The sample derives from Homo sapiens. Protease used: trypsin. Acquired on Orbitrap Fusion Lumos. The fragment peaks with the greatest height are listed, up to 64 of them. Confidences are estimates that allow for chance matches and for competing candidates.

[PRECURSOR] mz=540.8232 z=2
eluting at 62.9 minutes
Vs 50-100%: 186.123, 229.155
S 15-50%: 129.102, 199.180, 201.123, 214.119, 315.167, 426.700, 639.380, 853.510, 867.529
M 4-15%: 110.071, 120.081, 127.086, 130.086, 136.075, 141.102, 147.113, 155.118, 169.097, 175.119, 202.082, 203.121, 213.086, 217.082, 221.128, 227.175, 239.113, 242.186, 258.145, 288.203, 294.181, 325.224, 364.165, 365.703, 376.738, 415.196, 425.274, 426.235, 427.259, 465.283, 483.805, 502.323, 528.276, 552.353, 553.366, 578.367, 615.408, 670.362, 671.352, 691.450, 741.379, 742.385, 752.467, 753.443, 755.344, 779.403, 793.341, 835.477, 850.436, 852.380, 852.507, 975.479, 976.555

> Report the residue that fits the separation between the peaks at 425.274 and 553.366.
The residue mass of lysine (K) is 128.095, which matches the gap of 128.092.

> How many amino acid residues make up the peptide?
A total of 10 residues.

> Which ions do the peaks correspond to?
y2: 229.155
y4: 425.274
y5: 553.366
y8: 867.529
y9(2+): 483.805
b2: 214.119
b4: 415.196
b5: 528.276
b8: 852.507
y6-NH3(2+): 325.224
b8-NH3: 835.477
a2: 186.123
int PVP: 294.181
int SNL: 315.167

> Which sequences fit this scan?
{"NVSNLKPVPL": "99%"}

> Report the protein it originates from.
Saccharopine dehydrogenase-like oxidoreductase (SCCPDH, Q8NBX0), residues 215 to 224.

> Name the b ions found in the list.
b2, b4, b5 and b8.

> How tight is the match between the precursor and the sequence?
m/z calculated: 540.8242. Resulting error: -1.9 ppm.

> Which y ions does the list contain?
y2, y4, y5, y8 and y9.